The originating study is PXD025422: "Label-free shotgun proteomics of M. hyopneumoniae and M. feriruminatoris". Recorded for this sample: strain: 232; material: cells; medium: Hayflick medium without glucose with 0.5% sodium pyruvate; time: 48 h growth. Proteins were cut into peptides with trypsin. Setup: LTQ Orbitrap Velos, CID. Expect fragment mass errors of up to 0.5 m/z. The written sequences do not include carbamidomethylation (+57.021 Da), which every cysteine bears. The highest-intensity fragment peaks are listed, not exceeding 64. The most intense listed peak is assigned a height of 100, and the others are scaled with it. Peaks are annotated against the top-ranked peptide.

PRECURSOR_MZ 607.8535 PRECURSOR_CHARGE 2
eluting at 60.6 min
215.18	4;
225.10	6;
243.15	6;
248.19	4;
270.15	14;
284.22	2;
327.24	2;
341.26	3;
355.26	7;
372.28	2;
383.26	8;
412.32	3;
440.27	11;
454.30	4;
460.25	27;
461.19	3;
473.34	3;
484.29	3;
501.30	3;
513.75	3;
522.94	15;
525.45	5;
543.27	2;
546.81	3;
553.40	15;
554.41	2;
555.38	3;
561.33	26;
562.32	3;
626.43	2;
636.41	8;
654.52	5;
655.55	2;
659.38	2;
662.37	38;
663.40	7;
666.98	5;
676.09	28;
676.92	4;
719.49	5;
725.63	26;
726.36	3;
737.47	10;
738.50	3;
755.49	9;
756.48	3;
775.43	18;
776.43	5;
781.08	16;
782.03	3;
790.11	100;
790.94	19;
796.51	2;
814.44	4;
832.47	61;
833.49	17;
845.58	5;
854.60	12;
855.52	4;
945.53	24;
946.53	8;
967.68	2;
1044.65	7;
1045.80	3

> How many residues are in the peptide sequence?
Number of residues: 12.

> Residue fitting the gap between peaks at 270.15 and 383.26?
The peaks are 113.11 apart, matching leucine or isoleucine (L/I) with residue mass 113.08.

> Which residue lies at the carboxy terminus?
Lysine, symbol K.

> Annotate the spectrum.
248.19 (y2 +TK); 460.25 (y4 +PD); 561.33 (y5 +T); 662.37 (y6 +T); 775.43 (y7 +L); 832.47 (y8 +G); 945.53 (y9 +I); 473.34 (y9 2+); 1044.65 (y10 +V); 522.94 (y10 2+); 270.15 (b3 +VAV); 383.26 (b4 +I); 440.27 (b5 +G); 553.40 (b6 +L); 654.52 (b7 +T); 755.49 (b8 +T); 967.68 (b10 +PD); 543.27 (y5-H2O); 814.44 (y8-H2O); 636.41 (b7-H2O); 737.47 (b8-H2O); 355.26 (a4); 412.32 (a5); 626.43 (a7); 461.19 (y4 iso1); 554.41 (b6 iso1); 562.32 (y5 iso1); 655.55 (b7 iso1); 663.40 (y6 iso1); 738.50 (b8-H2O iso1); 756.48 (b8 iso1); 776.43 (y7 iso1); 833.49 (y8 iso1); 946.53 (y9 iso1); 1045.80 (y10 iso1)

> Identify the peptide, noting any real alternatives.
VAVIGLTTPDTK
Certainty: near certain, 99%

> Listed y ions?
y2, y4, y5, y6, y7, y8, y9 and y10.

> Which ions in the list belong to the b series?
b3, b4, b5, b6, b7, b8 and b10.

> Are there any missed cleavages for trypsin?
No missed sites.